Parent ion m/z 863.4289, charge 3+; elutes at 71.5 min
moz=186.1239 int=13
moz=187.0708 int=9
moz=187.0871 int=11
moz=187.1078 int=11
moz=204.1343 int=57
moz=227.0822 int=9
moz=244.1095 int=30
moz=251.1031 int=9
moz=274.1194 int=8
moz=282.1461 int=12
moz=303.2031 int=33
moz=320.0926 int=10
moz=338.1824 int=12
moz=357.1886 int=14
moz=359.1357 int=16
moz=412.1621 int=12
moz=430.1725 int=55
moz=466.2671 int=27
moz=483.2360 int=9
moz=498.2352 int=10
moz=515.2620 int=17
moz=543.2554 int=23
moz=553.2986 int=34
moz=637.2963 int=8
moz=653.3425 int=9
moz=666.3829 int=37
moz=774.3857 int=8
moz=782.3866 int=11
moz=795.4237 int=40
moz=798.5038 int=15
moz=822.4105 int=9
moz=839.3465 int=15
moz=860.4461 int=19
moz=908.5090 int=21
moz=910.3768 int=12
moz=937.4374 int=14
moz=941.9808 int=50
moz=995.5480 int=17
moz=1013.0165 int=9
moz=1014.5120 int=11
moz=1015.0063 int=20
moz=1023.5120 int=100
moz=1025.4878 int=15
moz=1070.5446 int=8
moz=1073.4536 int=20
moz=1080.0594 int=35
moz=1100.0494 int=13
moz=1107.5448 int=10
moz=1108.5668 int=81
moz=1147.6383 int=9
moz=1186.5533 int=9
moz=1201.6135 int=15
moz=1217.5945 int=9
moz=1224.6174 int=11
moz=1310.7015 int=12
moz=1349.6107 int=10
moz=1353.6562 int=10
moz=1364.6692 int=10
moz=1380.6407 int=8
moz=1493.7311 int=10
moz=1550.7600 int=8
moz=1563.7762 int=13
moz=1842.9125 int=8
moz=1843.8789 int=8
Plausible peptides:
1) ADWGLYYRPIEDNSLEISYVGK 0.50
2) ADWGLYYRPIEDNSLELSYVGK 0.50
Matched peaks (first sequence):
  204.13 y(2)
  303.20 y(3)
  466.27 y(4)
  553.30 y(5)
  666.38 y(6)
  795.42 y(7)
  908.51 y(8)
  995.55 y(9)
  1224.62 y(11)
  1353.66 y(12)
  1563.78 y(14)
  860.45 y(15)(2+)
  941.98 y(16)(2+)
  1023.51 y(17)(2+)
  1080.06 y(18)(2+)
  1108.57 y(19)(2+)
  1201.61 y(20)(2+)
  187.07 b(2)
  430.17 b(4)
  543.26 b(5)
  1025.49 b(8)
  1364.67 b(11)
  186.12 y(2)-H2O
  187.11 y(2)-NH3
  1014.51 y(17)-H2O(2+)
  1015.01 y(17)-NH3(2+)
  1100.05 y(19)-NH3(2+)
  412.16 b(4)-H2O
  1217.59 b(10)-H2O
  515.26 a(5)
  244.11 internal-WG
  251.10 internal-SY
  359.14 internal-DWG
  483.24 internal-YYR

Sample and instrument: The biological source of the sample is Maribacter sp. MAR_2009_72. The protein sample was treated with trypsin for digestion. Acquisition: HCD on Q Exactive HF.